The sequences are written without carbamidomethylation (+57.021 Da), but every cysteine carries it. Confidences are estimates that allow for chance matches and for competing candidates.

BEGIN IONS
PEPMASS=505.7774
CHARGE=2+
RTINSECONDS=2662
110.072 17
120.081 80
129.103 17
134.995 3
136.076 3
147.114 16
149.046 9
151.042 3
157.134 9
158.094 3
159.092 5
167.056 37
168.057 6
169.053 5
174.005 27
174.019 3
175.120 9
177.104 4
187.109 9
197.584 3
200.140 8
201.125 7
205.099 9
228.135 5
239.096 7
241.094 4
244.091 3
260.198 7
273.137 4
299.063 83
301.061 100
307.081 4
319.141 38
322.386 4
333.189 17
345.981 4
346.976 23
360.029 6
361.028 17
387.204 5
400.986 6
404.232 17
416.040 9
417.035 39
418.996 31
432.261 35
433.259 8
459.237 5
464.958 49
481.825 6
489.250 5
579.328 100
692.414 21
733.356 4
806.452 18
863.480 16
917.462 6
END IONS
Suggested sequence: FGNIFVTGR (very high)
Modified residues: none; Monoisotopic mass: 1009.5345 Da; Error: +5.7 ppm; Explained intensity: 35%; Bonds covered: 7 of 8; Protein: Synaptotagmin-like protein 4 (SYTL4, Q96C24); Protein positions: 351-359; Taxon: Homo sapiens; Residues the ladder does not order: T7-G8
Fragment matches: [(120.081, "imm F"), (158.094, "y1-NH3"), (175.120, "y1"), (177.104, "a2"), (205.099, "b2"), (319.141, "b3"), (333.189, "y3"), (432.261, "y4"), (579.328, "y5"), (692.414, "y6"), (806.452, "y7"), (863.480, "y8")]

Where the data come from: Sample source (organism): Homo sapiens. These are HCD spectra.